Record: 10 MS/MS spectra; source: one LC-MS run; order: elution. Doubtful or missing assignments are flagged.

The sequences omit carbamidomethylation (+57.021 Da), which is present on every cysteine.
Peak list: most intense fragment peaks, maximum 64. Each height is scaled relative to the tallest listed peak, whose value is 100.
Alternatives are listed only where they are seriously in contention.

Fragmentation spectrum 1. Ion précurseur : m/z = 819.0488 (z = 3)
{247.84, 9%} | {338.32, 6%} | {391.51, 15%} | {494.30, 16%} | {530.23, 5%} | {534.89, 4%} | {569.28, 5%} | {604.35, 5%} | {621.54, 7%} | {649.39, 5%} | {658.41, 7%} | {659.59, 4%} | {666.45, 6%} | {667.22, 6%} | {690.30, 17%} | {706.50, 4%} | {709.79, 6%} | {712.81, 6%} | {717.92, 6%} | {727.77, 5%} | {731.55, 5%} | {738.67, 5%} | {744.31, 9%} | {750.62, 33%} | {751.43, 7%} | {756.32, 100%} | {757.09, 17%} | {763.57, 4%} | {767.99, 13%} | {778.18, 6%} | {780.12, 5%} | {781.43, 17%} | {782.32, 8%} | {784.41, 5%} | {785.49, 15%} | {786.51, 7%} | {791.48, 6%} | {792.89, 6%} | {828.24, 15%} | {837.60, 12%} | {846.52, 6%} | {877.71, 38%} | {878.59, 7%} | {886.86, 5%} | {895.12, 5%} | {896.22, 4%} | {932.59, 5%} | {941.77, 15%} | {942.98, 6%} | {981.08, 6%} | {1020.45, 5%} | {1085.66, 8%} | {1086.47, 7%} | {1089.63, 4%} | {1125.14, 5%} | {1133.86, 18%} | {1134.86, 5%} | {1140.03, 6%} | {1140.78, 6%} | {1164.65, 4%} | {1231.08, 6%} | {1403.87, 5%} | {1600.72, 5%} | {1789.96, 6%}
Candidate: TSPTGEKVTHTGQAYDDGDYRR via the M+1 peak (95%)
Peak annotations: y3++ (247.84), y6++ (391.51), y3+ (494.30), y8++ (530.23), y11++ (658.41), y5+ (666.45), y18+++ (690.30), y20+++ (756.32), b15++ (780.12), y6+ (781.43), y21+++ (785.49), y14++ or b16-H2O++ (828.24), b16++ (837.60), y15++ (877.71), b17++ (895.12), y16-H2O++ (932.59), y16++ (941.77), b19++ (981.08), b10-H2O+ (1020.45), y20++ (1133.86), b21++ (1140.78)

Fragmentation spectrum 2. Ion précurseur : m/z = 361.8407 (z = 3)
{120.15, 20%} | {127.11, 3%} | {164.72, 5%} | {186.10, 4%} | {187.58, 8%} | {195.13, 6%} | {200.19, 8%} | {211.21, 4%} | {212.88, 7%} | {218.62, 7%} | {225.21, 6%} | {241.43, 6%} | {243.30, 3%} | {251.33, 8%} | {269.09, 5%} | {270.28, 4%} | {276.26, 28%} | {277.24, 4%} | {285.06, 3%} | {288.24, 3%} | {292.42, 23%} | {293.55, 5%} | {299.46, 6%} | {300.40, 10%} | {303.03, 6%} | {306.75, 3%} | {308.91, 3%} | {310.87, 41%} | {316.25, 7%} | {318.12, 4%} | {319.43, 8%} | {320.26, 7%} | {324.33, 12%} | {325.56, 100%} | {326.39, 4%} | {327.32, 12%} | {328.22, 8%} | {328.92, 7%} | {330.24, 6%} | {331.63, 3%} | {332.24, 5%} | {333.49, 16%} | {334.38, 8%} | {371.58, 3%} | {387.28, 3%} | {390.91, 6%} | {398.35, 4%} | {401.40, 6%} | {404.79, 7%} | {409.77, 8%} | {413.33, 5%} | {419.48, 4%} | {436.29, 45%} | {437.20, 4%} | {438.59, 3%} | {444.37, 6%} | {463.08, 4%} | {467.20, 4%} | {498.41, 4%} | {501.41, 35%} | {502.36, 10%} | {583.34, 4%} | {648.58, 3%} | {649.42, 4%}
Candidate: unidentified

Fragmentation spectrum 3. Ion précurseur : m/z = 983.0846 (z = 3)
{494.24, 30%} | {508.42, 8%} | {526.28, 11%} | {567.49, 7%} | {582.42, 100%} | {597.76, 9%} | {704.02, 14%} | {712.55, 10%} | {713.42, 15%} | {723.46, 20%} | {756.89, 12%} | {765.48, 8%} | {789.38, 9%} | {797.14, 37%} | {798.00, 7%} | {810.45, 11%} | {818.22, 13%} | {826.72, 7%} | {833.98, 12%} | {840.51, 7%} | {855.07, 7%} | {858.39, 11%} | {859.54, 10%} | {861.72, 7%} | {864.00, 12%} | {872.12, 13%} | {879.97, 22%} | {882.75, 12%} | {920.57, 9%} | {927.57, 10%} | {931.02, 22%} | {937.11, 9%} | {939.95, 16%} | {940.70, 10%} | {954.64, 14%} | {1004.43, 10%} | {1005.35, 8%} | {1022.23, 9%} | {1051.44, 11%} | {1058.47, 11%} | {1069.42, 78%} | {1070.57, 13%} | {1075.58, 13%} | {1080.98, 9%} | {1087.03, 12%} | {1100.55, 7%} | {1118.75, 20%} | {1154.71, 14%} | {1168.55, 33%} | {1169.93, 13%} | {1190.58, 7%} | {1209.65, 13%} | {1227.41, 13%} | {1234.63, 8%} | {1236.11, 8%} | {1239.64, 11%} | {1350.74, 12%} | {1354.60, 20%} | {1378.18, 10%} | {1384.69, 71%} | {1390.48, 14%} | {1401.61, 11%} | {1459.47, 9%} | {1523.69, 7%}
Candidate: AVIKNADMSEDM(diox)QQDAVDCATQAM(ox)EK (20%); alternatively AVIKNADM(diox)SEDMQQDAVDCATQAM(ox)EK (15%)
Localization is not certain.
Peak annotations, assuming the first: y4+ (494.24), b5-H2O+ (508.42), b5+ (526.28), b7+ (712.55), y6+ (723.46), b14++ or y14-H2O++ (797.14), b15++ (855.07), b17-H2O++ (931.02), b17++ (939.95), y9-H2O+ (1051.44), y9+ (1069.42), y9+ isotope (1070.57), y19++ (1118.75), b21-H2O++ (1154.71), y10+ (1168.55), b22++ (1227.41), y11+ (1239.64), y12+ (1354.60)

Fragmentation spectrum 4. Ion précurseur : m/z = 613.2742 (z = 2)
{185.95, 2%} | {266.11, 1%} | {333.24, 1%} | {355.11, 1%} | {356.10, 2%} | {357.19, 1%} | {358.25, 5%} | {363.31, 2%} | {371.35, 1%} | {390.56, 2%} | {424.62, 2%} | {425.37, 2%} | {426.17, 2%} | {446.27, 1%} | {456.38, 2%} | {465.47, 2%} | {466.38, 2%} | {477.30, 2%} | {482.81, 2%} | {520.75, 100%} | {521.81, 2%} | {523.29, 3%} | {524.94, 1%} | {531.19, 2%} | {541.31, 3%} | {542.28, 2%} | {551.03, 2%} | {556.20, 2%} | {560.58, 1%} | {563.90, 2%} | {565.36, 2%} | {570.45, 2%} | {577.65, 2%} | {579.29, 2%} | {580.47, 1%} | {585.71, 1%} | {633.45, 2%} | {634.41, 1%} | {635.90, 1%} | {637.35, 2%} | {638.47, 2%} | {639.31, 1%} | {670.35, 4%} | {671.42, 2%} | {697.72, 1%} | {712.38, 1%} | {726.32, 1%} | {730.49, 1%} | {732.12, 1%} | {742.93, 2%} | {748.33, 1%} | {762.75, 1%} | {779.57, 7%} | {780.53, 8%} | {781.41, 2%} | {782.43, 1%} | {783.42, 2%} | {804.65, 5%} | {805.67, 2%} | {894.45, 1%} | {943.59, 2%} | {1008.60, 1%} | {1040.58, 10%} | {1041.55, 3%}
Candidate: ANPCIFCSEK (90%)
Peak annotations: y8++ (520.75), y4+ (523.29), y5+ (670.35), y5+ isotope (671.42), y6+ (783.42), y8+ (1040.58), y8+ isotope (1041.55)

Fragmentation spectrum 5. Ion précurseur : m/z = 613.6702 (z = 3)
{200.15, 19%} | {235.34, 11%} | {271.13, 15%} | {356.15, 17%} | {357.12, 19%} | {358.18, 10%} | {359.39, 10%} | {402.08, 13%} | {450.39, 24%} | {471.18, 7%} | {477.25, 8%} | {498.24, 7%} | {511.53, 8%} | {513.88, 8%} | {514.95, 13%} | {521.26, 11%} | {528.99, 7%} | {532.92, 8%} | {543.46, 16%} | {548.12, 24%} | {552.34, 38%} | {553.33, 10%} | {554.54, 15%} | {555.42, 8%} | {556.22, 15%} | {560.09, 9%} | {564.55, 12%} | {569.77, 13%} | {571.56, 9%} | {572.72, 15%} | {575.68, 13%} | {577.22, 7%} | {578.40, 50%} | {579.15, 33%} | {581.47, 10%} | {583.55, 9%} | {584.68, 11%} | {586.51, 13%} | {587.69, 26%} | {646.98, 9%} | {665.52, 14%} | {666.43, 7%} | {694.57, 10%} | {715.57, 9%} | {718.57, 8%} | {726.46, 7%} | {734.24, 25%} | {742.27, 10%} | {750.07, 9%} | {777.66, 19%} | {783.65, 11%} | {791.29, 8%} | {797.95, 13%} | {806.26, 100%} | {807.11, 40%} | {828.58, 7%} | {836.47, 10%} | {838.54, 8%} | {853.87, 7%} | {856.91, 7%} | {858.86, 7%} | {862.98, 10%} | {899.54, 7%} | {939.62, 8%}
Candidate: NLGSN(deam)RPLSPHITIYR (55%); alternatively N(deam)LGSNRPLSPHITIYR (15%); alternatively NLGSNRPLSPHITIYR via the M+1 peak (10%)
Peak annotations, assuming the first: a2+ (200.15), y7++ (450.39), y4+ (552.34), y4+ isotope (553.33), b11-H2O++ or b11-NH3++ (579.15), b11++ (587.69), y5+ (665.52), y5+ isotope (666.43), y14++ (806.26), y15-H2O++ (853.87), y15++ (862.98), y7+ (899.54)

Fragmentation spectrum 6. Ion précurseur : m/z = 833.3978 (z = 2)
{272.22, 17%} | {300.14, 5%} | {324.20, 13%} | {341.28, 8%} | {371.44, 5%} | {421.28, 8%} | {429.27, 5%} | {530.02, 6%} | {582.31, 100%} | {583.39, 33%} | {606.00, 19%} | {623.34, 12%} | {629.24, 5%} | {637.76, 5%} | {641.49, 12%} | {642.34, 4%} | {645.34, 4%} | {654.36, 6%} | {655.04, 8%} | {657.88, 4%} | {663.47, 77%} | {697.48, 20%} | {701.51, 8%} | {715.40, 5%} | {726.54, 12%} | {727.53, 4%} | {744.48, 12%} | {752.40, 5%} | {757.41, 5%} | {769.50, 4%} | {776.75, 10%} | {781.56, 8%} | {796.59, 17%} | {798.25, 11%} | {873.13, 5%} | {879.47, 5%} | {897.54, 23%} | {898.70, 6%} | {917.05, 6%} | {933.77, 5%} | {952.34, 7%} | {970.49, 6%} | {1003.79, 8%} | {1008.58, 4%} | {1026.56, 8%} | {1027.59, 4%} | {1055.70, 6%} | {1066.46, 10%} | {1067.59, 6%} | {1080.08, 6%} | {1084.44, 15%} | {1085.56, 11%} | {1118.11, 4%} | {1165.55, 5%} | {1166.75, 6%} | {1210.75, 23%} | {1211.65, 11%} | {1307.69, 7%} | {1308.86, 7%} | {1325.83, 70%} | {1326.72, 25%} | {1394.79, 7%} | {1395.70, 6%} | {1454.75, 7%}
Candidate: NPEPW(ox)ETVDPNVPR (70%); alternatively NPEP(ox)WETVDPNVPR (5%)
Localization is not certain.
Peak annotations, assuming the first: y2+ (272.22), b3-NH3+ (324.20), b3+ (341.28), y3+ (371.44), b4-NH3+ (421.28), y5+ (582.31), y5+ isotope (583.39), y10-H2O++ (606.00), b5-NH3+ (623.34), y11++ (663.47), y6+ (697.48), b6-NH3+ (752.40), b6+ (769.50), y13++ (776.75), y7+ (796.59), y8-H2O+ (879.47), y8+ (897.54), y8+ isotope (898.70), b8-NH3+ (952.34), y9-H2O+ (1008.58), y9+ (1026.56), y9+ isotope (1027.59), b9-H2O+ (1066.46), b9+ (1084.44), b9+ isotope (1085.56), y10-H2O+ (1210.75), y10-H2O+ isotope (1211.65), y11-H2O+ (1307.69), y11-H2O+ isotope (1308.86), y11+ (1325.83), y11+ isotope (1326.72), b12+ (1394.79), b12+ isotope (1395.70), y12+ (1454.75)

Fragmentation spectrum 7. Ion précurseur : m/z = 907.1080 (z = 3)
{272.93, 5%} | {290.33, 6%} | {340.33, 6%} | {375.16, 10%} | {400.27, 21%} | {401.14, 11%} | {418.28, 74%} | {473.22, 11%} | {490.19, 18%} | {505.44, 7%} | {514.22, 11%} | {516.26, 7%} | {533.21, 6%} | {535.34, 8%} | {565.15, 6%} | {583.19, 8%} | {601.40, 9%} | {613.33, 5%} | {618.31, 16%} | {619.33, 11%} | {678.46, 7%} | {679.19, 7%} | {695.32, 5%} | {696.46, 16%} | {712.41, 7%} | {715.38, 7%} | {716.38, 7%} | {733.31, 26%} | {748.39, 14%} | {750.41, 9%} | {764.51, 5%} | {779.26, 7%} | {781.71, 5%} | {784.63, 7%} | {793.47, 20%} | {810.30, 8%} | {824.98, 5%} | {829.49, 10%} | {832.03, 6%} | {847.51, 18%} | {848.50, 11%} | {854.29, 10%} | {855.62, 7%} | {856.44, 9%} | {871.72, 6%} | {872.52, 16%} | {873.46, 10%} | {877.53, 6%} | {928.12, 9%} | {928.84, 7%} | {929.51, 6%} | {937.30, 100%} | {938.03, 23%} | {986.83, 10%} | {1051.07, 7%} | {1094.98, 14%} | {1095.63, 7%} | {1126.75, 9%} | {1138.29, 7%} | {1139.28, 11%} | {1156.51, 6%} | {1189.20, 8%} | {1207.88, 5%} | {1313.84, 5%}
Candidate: none found

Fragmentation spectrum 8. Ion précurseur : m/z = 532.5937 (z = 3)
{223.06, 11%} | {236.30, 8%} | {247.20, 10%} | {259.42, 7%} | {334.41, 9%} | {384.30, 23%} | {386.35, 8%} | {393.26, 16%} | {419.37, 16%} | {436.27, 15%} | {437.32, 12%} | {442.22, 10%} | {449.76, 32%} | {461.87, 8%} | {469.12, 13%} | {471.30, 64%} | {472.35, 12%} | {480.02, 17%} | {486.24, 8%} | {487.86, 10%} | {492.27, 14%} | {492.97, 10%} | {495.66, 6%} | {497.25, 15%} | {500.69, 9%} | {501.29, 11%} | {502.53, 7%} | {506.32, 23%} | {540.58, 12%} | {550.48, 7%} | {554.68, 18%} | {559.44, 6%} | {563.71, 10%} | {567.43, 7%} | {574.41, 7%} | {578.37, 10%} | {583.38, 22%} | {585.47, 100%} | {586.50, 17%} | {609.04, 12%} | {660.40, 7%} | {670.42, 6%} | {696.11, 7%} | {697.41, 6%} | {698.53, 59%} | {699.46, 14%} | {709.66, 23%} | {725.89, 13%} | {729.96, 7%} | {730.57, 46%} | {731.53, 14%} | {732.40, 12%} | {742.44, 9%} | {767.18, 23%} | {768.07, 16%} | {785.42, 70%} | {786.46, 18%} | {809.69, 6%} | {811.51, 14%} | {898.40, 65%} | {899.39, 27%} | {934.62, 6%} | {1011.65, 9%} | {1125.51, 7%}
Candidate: QMYCSDLLNPNLK (90%)
Peak annotations: y4++ (236.30), b6-H2O++ (384.30), b6++ (393.26), b7++ (449.76), y4+ (471.30), y4+ isotope (472.35), b8++ (506.32), b9++ (563.71), y5-H2O+ (567.43), b4+ (583.38), y5+ (585.47), y5+ isotope (586.50), b5+ (670.42), y6+ (698.53), y6+ isotope (699.46), b6+ (785.42), b6+ isotope (786.46), y7+ (811.51), b7+ (898.40), b7+ isotope (899.39), b8+ (1011.65), b9+ (1125.51)

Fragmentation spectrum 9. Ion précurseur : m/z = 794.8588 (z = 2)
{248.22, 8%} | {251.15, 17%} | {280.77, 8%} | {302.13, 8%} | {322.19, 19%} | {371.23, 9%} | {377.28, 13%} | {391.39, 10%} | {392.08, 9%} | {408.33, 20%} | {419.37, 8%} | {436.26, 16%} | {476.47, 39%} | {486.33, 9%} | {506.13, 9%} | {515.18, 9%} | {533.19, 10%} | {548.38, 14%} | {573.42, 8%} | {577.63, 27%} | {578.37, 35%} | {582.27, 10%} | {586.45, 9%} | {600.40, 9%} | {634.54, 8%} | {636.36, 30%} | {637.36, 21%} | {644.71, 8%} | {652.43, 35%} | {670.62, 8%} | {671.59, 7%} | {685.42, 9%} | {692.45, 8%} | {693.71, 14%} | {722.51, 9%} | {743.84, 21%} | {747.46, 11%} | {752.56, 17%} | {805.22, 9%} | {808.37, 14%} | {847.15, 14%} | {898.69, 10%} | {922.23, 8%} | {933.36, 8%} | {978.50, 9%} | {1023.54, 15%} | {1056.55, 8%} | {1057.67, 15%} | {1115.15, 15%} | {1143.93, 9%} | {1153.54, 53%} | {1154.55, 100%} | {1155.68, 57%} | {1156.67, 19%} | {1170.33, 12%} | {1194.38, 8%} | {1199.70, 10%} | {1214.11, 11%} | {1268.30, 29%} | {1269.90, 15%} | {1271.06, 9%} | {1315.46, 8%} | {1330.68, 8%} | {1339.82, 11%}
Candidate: SYANPCIFCSEKL (99%)
Peak annotations: b2+ (251.15), b3+ (322.19), a4+ (408.33), b4+ (436.26), y4+ (476.47), b5-H2O+ (515.18), b5+ (533.19), y10++ (634.54), y5+ (636.36), y8+ (1056.55), y9+ (1153.54)

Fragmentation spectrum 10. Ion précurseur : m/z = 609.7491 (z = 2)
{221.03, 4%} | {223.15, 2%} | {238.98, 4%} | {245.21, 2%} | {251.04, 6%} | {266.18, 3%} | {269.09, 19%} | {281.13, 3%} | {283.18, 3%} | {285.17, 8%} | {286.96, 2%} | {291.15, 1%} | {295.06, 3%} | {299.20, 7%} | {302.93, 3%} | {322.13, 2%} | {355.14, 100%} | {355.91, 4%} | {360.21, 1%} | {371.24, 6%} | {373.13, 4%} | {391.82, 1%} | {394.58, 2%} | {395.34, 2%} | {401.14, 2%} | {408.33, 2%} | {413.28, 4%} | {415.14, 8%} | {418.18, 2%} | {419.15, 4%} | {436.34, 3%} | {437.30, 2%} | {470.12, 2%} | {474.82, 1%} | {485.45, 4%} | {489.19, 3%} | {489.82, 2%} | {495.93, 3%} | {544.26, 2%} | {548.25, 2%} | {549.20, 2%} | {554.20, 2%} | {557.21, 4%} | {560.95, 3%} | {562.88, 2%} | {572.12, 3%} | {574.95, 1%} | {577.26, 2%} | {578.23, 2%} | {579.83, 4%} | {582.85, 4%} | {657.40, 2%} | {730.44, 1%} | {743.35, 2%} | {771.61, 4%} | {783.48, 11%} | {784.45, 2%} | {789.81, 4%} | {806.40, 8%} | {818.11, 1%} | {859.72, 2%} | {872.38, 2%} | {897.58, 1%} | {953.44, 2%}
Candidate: SYANPCIFCS (70%)
Peak annotations: b2+ (251.04), y2+ (266.18), b3+ (322.13), y3+ (413.28), b4-NH3+ (419.15), b4+ (436.34), y6+ (783.48), y6+ isotope (784.45), b7+ (806.40)

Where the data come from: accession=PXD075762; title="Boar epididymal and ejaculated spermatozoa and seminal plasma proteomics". Taxon: Sus scrofa domesticus. SDS protein extraction, SDS-PAGE (4-20%) cut into 20 bands, in-gel digestion, C18 zip-tip cleanup; nanoLC (PepMap C18 50 cm, 90 min gradient) on LTQ Orbitrap Velos, positive DDA top-20 CID. Recorded for this sample: strain: Pietrain; material: ejaculated spermatozoa; health: mature fertile; fraction: gel band 19; extract: SDS extraction, SDS-PAGE in-gel tryptic digest. Proteolysis was carried out with trypsin. Precursors were fragmented using CID; instrument: LTQ Orbitrap Velos. Expect fragment mass errors of up to 0.5 m/z.